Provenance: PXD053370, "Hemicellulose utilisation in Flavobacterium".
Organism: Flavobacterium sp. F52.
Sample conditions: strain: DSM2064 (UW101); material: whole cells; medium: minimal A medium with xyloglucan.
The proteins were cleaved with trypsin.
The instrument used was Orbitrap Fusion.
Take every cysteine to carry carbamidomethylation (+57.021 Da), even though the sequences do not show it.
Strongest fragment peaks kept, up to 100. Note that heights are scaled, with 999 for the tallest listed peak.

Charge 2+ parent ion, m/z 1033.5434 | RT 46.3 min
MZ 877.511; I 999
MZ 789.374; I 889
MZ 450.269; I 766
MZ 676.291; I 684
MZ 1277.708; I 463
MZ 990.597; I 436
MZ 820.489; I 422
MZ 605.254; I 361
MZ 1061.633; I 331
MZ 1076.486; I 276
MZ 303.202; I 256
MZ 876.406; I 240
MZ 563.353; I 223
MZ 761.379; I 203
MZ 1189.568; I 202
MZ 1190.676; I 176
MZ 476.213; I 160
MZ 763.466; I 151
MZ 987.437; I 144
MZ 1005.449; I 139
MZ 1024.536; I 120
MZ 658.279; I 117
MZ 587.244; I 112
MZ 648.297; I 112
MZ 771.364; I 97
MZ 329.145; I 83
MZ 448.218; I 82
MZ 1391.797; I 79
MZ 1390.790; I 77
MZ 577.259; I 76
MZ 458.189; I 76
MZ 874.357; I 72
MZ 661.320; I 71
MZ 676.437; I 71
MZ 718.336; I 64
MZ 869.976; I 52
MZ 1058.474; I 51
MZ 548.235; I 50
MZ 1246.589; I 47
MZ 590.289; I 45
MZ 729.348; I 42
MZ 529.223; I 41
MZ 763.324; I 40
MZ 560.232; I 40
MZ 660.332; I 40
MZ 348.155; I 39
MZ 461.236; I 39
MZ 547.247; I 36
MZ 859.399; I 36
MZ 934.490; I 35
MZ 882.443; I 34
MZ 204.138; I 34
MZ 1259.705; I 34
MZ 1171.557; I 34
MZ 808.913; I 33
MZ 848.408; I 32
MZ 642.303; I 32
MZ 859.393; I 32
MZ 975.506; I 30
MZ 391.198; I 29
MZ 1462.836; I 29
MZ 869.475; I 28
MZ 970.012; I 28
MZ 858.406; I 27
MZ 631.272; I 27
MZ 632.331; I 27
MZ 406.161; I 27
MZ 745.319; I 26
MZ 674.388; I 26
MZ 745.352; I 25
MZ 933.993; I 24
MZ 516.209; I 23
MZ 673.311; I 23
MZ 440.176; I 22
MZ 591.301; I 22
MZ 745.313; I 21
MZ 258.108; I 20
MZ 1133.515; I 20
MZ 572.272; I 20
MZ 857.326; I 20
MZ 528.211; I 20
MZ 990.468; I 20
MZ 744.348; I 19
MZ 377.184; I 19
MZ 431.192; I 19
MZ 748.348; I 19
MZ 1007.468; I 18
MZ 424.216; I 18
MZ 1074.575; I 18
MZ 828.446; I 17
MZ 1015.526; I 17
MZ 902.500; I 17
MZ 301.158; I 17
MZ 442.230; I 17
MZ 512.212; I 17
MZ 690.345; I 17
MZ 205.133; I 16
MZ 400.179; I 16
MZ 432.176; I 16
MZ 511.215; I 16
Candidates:
1) GAAEFEAISEALGGSLIFVGK (0.99)
Theoretical neutral mass: 2065.0732 Da
Error: -0.4 ppm
Matched intensity: 85%
Backbone bonds with an ion: 16 of 20
Observed mass: 2065.072 Da
Order not shown by the fragments: G1-A3, V19-K21
Matched peaks:
ion	m/z
y3	303.20
y4	450.27
y5	563.35
y6	676.44
y7	763.47
y8	820.49
y9	877.51
y10	990.60
y11	1061.63
y12	1190.68
y13	1277.71
y14	1390.79
y17++	869.48
y18++	933.99
b4	329.15
b5	476.21
b6	605.25
b7	676.29
b8	789.37
b9	876.41
b10	1005.45
b11	1076.49
b12	1189.57
b13	1246.59
y13-H2O	1259.71
b6-H2O	587.24
b7-H2O	658.28
b8-H2O	771.36
b10-H2O	987.44
b11-H2O	1058.47
b12-H2O	1171.56
a5	448.22
a6	577.26
a7	648.30
a8	761.38
a9	848.41
precursor-H2O++	1024.54
internal AEF	348.16
internal EFE	406.16
internal FEAI	461.24
y17++ iso1	869.98
y18++ iso1	934.49
y14 iso1	1391.80